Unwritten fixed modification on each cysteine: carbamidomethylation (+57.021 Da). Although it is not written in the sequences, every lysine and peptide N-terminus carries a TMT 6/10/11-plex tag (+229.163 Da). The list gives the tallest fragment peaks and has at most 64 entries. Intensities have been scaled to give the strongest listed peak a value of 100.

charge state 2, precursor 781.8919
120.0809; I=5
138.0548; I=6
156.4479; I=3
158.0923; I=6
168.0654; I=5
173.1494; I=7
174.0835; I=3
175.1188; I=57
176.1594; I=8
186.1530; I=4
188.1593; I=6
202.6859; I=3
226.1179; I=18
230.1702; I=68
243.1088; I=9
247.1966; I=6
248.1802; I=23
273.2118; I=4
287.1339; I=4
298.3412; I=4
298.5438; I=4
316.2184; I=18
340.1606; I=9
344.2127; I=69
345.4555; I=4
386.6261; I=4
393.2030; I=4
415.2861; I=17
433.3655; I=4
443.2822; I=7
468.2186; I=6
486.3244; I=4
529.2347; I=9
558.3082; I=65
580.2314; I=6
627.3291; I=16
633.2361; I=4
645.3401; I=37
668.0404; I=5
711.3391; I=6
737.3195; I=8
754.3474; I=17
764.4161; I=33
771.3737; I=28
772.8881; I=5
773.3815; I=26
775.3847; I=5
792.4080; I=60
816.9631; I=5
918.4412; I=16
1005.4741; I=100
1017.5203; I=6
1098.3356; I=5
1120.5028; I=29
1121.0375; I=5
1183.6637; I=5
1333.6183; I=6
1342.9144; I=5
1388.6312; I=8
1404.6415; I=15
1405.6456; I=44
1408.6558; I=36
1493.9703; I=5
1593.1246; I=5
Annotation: 175.1188 (y_1), 771.3737 (y_6), 918.4412 (y_7), 1005.4741 (y_8), 1120.5028 (y_9), 344.2127 (b_1), 443.2822 (b_2), 558.3082 (b_3), 645.3401 (b_4), 792.4080 (b_5), 1017.5203 (b_7), 158.0923 (y_1-17), 287.1339 (y_2-17), 529.2347 (y_4-17), 754.3474 (y_6-17), 627.3291 (b_4-18), 775.3847 (b_5-17), 316.2184 (a_1), 415.2861 (a_2), 764.4161 (a_5), 772.8881 (precursor-18^2), 773.3815 (precursor-17^2), 226.1179 (internal PQ), 243.1088 (internal QN), 340.1606 (internal PQN), 468.2186 (internal PQNQ), 120.0809 (imm. F), 230.1702 (tag ion)
Proposed peptide: NVDSFPQNQER
How sure: very high, 99%
Formula: C63[13C]4H104N19[15N]O23 | Mass error: +0.3 ppm | Intensity explained: 73% | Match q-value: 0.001 | Protein: Solute carrier family 12 member 7 (SLC12A7, Q9Y666) | Location: 830-840 | Organism: Homo sapiens | Observed mass: 1561.769 Da

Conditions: Taxon: Homo sapiens. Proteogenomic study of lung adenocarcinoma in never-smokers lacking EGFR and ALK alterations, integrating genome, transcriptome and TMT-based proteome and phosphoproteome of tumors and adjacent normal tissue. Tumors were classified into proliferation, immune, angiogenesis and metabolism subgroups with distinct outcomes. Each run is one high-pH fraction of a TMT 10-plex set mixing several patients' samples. Sample details: material: lung tissue; clinical group: never-smoker lung adenocarcinoma without EGFR or ALK alteration; extract: tryptic peptides, high-pH reversed-phase fraction, global proteome; fraction: 22. Digest: trypsin. Fragmentation was carried out by HCD, with Q Exactive as the instrument.